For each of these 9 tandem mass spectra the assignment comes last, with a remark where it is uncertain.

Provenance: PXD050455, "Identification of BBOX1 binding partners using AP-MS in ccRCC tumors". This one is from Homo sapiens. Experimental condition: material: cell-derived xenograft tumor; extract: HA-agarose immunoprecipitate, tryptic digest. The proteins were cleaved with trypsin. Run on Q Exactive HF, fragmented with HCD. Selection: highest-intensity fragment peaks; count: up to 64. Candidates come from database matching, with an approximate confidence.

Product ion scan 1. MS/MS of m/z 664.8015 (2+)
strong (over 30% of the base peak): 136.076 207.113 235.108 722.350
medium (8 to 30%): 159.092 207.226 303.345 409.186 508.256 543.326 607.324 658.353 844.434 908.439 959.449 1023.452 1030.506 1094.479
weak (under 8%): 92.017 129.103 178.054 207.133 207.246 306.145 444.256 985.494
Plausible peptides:
1. AYADWDVVM(+15.99)SR (confident, 99%)
Modified residues: oxidation on M9
Molecular formula: C58H85N15O19S
Share of listed intensity explained: 78%
Bond coverage: 7 of 10
Order taken from the database: A1-Y2, M9-R11
Peak annotations: 409.186: y3 +M(+15.99)SR; 508.256: y4 +V; 607.324: y5 +V; 722.350: y6 +D; 908.439: y7 +W; 1023.452: y8 +D; 235.108: b2 +AY; 306.145: b3 +A; 444.256: y4-CH4SO; 543.326: y5-CH4SO; 658.353: y6-CH4SO; 844.434: y7-CH4SO; 207.113: a2; 136.076: Y immonium; 159.092: W immonium

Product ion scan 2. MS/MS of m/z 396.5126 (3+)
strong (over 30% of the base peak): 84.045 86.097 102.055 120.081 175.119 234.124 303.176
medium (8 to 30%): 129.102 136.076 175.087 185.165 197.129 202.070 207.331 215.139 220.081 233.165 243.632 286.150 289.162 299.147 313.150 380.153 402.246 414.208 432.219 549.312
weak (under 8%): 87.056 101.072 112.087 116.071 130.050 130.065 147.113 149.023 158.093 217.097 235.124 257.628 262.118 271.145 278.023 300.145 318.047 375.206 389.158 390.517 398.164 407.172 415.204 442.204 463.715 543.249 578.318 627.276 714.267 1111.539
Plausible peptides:
1. NFLVEEEQR + an aluminium ion in place of three protons (+23.958 Da) (site open) (fairly confident, 90%)
Peak annotations: 175.119: y1 +R; 303.176: y2 +Q; 432.219: y3 +E; 714.267: y5 +E(+23.96)E; 407.172: y6 2+ +V; 463.715: y7 2+ +L; 262.118: b2 +NF; 375.206: b3 +L; 627.276: b5 +VE(+23.96); 158.093: y1-NH3; 286.150: y2-NH3; 414.208: y3-H2O; 543.249: y4-H2O; 398.164: y6-H2O 2+; 87.056: a1; 234.124: a2; 390.517: parent-H2O 3+; 84.045: E-H2O immonium; 86.097: L/I immonium; 101.072: Q immonium; 102.055: E immonium; 112.087: R-NH3 immonium; 120.081: F immonium

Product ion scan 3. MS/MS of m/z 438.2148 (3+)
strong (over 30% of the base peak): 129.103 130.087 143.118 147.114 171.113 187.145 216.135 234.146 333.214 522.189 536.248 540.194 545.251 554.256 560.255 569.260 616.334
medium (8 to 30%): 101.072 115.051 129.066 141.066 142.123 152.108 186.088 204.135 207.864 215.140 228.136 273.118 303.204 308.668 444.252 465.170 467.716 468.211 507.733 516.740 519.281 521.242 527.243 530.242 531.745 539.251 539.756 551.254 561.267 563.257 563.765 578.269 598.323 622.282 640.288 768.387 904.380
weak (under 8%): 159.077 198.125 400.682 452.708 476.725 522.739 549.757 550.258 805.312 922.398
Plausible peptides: no peptide assigned

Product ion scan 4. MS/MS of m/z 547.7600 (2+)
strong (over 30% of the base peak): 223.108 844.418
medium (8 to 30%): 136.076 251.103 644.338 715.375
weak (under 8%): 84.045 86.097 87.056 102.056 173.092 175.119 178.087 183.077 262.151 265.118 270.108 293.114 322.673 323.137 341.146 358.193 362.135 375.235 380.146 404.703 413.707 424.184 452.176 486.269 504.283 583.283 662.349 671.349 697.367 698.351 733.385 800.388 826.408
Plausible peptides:
1. SYEAGT(-18.01)EISR (leaning, 75%)
2. SYEAGTE(-18.01)ISR (doubtful, 15%)
The site of the modification is ambiguous.
Peak annotations (top candidate): 175.119: y1 +R; 262.151: y2 +S; 375.235: y3 +I; 504.283: y4 +E; 644.338: y6 +GT(-18.01); 322.673: y6 2+; 715.375: y7 +A; 358.193: y7 2+; 844.418: y8 +E; 251.103: b2 +SY; 380.146: b3 +E; 486.269: y4-H2O; 697.367: y7-H2O; 698.351: y7-NH3; 826.408: y8-H2O; 413.707: y8-H2O 2+; 362.135: b3-H2O; 223.108: a2; 265.118: internal YE-CO; 270.108: internal GT(-18.01)E; 293.114: internal YE; 341.146: internal EAGT(-18.01); 84.045: E-H2O immonium; 86.097: L/I immonium; 102.056: E immonium; 136.076: Y immonium

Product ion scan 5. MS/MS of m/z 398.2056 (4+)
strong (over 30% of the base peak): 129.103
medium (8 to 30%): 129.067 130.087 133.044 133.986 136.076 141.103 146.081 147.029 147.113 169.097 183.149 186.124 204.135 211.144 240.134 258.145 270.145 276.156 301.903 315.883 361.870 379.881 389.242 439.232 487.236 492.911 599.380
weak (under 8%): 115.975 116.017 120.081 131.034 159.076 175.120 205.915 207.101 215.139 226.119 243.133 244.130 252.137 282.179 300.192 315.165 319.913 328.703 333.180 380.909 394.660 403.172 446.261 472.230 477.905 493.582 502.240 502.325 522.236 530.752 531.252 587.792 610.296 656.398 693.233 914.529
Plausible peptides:
1. (+43.01)-LKEC(+57.02)C(+57.02)EKPLLEK (tentative, 60%)
2. LKEC(+57.02)C(+57.02)EK(+43.01)PLLEK (doubtful, 25%)
The site of the modification is ambiguous.
Peak annotations (top candidate): 147.113: y1 +K; 276.156: y2 +E; 389.242: y3 +L; 502.325: y4 +L; 599.380: y5 +P; 300.192: y5 2+; 130.087: y1-NH3; 258.145: y2-H2O; 129.103: a1; 133.044: C(cam) immonium

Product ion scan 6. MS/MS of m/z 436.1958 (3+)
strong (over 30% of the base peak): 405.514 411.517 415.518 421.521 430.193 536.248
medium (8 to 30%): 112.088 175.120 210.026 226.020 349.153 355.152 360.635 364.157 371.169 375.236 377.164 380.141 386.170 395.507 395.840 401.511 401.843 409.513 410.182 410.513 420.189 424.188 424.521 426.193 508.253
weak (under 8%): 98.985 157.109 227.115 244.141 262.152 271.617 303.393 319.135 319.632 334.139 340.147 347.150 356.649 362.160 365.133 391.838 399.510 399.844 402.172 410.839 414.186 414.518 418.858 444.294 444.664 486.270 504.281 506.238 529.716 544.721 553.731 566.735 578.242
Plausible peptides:
1. RSYEAGTEISR and a calcium ion in place of two protons (+37.947 Da), position not fixed by the fragments (fairly confident, 90%)
Peak annotations: 175.120: y1 +R; 262.152: y2 +S; 375.236: y3 +I; 271.617: y4 2+ +E(+37.95); 386.170: y7 2+ +AGT; 355.152: y9 3+ +YE; 244.141: b2 +RS; 536.248: b4 +YE; 566.735: b10 2+; 157.109: y1-H2O; 377.164: y7-H2O 2+; 227.115: b2-NH3; 508.253: a4; 430.193: parent-H2O 3+; 112.088: R-NH3 immonium

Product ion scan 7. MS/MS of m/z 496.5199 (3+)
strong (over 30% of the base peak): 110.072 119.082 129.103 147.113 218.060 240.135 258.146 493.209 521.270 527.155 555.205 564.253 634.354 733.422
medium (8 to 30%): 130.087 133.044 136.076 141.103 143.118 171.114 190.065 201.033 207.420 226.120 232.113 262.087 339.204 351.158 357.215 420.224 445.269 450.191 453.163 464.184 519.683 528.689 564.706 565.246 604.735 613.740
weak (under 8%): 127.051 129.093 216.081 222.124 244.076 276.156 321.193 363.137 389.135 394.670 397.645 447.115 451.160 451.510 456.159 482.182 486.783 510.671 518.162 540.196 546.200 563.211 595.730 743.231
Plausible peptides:
1. TC(+57.02)VADESHAGC(+57.02)EK, carrying an aluminium ion in place of three protons (+23.958 Da) at an undetermined site (fairly confident, 90%)
Peak annotations: 147.113: y1 +K; 276.156: y2 +E; 493.209: y4 +GC(+57.02); 564.253: y5 +A; 351.158: y6 2+ +H; 394.670: y7 2+ +S; 528.689: y9 2+ +D(+23.96)E; 613.740: y11 2+ +VA; 262.087: b2 +TC(+57.02); 129.103: y1-H2O; 130.087: y1-NH3; 258.146: y2-H2O; 450.191: y8-H2O 2+; 519.683: y9-H2O 2+; 555.205: y10-H2O 2+; 604.735: y11-H2O 2+; 244.076: b2-H2O; 110.072: H immonium; 133.044: C(cam) immonium

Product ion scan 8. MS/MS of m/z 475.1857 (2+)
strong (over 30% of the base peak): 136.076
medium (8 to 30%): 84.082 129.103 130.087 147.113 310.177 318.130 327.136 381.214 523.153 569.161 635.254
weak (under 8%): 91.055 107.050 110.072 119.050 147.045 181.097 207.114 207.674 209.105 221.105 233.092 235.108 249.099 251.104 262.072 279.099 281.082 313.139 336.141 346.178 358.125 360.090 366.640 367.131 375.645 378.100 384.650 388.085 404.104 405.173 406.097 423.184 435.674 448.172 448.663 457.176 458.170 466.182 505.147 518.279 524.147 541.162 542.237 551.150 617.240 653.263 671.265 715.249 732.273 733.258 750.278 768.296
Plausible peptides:
1. YDEHAYK + an aluminium ion in place of three protons (+23.958 Da) (site open) (fairly confident, 90%)
Peak annotations: 147.113: y1 +K; 310.177: y2 +Y; 381.214: y3 +A; 518.279: y4 +H; 336.141: y5 2+ +E(+23.96); 279.099: b2 +YD; 569.161: b4 +E(+23.96)H; 129.103: y1-H2O; 130.087: y1-NH3; 653.263: y5-H2O; 327.136: y5-H2O 2+; 768.296: y6-H2O; 384.650: y6-H2O 2+; 551.150: b4-H2O; 251.104: a2; 404.104: a3; 541.162: a4; 466.182: parent-H2O 2+; 207.114: internal AY-CO; 209.105: internal HA; 235.108: internal AY; 388.085: internal DE(+23.96)H-H2O; 406.097: internal DE(+23.96)H; 84.082: K-NH3 immonium; 110.072: H immonium; 136.076: Y immonium

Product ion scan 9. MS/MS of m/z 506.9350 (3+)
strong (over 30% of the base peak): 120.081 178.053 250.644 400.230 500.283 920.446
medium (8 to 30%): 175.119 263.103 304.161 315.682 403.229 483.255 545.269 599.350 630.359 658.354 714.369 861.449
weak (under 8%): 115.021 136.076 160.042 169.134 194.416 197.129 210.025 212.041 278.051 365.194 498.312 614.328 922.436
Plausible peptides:
1. ATRDTIFDVPVER (confident, 99%)
Modified residues: none
Molecular formula: C66H107N19O22
Share of listed intensity explained: 69%
Bond coverage: 7 of 12
Order taken from the database: A1-T5, F7-D8
Peak annotations: 175.119: y1 +R; 304.161: y2 +E; 403.229: y3 +V; 500.283: y4 +P; 250.644: y4 2+; 599.350: y5 +V; 861.449: y7 +FD; 545.269: b5; 658.354: b6 +I; 920.446: b8 +FD; 483.255: y4-NH3; 630.359: a6; 169.134: internal VP-CO; 197.129: internal VP; 263.103: internal FD; 120.081: F immonium